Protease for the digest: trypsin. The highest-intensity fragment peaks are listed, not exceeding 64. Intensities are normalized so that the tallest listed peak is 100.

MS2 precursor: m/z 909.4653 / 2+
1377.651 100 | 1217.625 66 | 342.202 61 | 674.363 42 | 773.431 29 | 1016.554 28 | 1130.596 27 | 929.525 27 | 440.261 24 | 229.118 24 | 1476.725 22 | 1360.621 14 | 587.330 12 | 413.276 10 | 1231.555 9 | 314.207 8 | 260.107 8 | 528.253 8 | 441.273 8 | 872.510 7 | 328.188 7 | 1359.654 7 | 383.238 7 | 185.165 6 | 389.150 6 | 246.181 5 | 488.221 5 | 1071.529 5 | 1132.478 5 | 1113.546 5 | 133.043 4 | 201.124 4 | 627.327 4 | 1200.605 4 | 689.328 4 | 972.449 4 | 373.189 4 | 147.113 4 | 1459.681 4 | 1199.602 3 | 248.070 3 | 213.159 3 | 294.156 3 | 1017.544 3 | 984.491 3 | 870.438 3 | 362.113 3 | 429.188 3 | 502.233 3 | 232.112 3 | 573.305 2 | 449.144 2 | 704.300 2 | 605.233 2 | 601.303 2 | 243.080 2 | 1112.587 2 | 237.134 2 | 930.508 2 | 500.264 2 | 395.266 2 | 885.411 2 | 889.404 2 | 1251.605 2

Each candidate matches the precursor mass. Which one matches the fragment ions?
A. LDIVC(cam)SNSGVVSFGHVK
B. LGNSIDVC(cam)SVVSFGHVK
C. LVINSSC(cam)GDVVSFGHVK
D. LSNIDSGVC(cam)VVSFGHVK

LDIVC(cam)SNSGVVSFGHVK, choice A. Matched b and y fragment ions: 19 for A, 8 for B, 9 for C and 9 for D.

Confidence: 99%
Fragment matches:
147.113,y_1
246.181,y_2
383.238,y_3
440.261,y_4
587.330,y_5
674.363,y_6
773.431,y_7
929.525,y_9
1016.554,y_10
1130.596,y_11
1217.625,y_12
1377.651,y_13
689.328,y_13++
1476.725,y_14
229.118,b_2
342.202,b_3
441.273,b_4
601.303,b_5
889.404,b_8
500.264,y_10-NH3++
1112.587,y_11-H2O
1200.605,y_12-NH3
1359.654,y_13-H2O
1360.621,y_13-NH3
201.124,a_2
314.207,a_3
413.276,a_4
573.305,a_5
185.165,internal IV-CO
213.159,internal IV
232.112,internal VC(cam)-CO
237.134,internal HV
248.070,internal C(cam)S
260.107,internal VC(cam)
294.156,internal GHV
328.188,internal DIV
362.113,internal C(cam)SN
373.189,internal IVC(cam)
429.188,internal SFGH
449.144,internal C(cam)SNS
488.221,internal DIVC(cam)
133.043,imm. C(cam)